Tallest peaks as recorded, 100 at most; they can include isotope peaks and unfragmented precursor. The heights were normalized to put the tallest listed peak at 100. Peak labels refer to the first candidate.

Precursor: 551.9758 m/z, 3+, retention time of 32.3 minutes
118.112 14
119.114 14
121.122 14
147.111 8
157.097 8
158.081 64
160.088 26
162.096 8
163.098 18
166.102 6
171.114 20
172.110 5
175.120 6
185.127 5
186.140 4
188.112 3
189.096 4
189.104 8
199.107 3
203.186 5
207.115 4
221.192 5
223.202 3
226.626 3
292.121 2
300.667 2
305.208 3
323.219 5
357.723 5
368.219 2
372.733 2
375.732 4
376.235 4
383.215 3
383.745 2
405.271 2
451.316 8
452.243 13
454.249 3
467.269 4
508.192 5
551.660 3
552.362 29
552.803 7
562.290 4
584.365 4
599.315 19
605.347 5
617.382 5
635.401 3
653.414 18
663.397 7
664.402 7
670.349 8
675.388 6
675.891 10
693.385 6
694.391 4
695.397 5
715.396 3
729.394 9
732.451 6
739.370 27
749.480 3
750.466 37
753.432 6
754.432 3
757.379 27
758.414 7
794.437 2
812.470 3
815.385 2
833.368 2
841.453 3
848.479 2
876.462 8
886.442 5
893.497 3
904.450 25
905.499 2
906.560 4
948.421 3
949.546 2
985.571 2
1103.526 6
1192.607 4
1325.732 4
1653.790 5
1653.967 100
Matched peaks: 118.112 (reporter); 119.114 (reporter); 121.122 (reporter); 375.732 (y4++); 376.235 (y4++ M+1); 451.316 (y1); 452.243 (b1); 599.315 (b2); 635.401 (y3-H2O); 653.414 (y3); 670.349 (b3); 693.385 (b4-CH4SO); 694.391 (b4-CH4SO M+1); 732.451 (y4-H2O); 739.370 (b4-H2O); 750.466 (y4); 757.379 (b4); 886.442 (b5-H2O); 904.450 (b5)
Proposed peptide: (+304.21)-M(+15.99)FASFPTTK(+304.21)
Confidence: 99%
PTMs: an iTRAQ 8-plex tag on the N-terminus, oxidation on M1 and an iTRAQ 8-plex tag on K9
Backbone bonds with an ion: 7 of 8
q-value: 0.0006

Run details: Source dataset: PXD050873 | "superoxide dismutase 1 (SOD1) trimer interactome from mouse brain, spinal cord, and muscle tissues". Source species: Mus musculus. The protease here was trypsin. The experiment used 5800 TOF/TOF as its mass spectrometer.